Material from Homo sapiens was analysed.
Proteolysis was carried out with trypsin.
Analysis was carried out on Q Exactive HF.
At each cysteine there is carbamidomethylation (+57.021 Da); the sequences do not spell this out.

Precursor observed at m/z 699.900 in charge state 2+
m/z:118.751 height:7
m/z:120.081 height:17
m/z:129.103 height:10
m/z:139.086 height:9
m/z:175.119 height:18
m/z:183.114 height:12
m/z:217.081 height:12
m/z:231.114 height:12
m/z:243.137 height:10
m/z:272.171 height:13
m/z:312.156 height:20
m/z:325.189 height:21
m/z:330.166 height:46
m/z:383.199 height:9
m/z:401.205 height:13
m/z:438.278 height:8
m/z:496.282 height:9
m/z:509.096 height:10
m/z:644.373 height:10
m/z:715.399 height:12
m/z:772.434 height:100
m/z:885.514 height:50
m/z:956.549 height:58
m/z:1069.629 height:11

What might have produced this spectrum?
{"LSELALGAASLTPR": "firm, 99%"}

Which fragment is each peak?
175.119 y1 +R, 272.171 y2 +P, 644.373 y6, 715.399 y7 +A, 772.434 y8 +G, 885.514 y9 +L, 956.549 y10 +A, 1069.629 y11 +L, 330.166 b3 +LSE, 183.114 b2-H2O, 312.156 b3-H2O, 496.282 b5-H2O, 217.081 int SE, 401.205 int SELA

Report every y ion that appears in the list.
y1, y2, y6, y7, y8, y9, y10 and y11.

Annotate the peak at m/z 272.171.
Peak m/z 272.171 -> y2: the last 2 residues (PR), charge 1+.